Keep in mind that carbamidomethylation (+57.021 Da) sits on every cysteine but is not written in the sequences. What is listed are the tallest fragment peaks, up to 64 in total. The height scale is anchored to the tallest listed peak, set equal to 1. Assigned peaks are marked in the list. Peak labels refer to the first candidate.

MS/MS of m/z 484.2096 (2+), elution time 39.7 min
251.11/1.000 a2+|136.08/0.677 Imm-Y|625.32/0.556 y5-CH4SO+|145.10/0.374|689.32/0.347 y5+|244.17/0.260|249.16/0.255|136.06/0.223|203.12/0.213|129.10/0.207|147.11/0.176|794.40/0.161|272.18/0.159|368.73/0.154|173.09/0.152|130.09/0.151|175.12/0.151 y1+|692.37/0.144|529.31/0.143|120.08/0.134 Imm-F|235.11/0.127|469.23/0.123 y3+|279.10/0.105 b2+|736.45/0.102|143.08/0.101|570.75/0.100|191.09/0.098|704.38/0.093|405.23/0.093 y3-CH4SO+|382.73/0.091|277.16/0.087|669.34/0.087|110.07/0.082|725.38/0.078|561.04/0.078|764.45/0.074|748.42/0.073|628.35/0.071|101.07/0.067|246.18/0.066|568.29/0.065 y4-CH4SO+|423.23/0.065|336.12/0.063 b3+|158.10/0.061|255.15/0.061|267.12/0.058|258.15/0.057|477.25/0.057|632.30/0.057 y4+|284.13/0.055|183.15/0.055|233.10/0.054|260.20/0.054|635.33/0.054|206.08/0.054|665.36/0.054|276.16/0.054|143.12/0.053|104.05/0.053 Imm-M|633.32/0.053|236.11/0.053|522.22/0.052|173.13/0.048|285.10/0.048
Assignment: DYGYFM(ox)R [probable]
Calculated monoisotopic mass: 966.3906 Da; Precursor error: +14.6 ppm; Backbone bonds with an ion: 4 of 6; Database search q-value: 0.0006

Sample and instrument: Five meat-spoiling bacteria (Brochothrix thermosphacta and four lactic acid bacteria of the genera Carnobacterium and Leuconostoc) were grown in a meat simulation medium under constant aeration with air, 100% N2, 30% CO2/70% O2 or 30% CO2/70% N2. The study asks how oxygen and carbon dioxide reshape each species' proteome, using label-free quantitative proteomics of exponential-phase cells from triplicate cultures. Protein digestion was performed with trypsin. MS instrument: Q Exactive HF-X | fragmentation: HCD.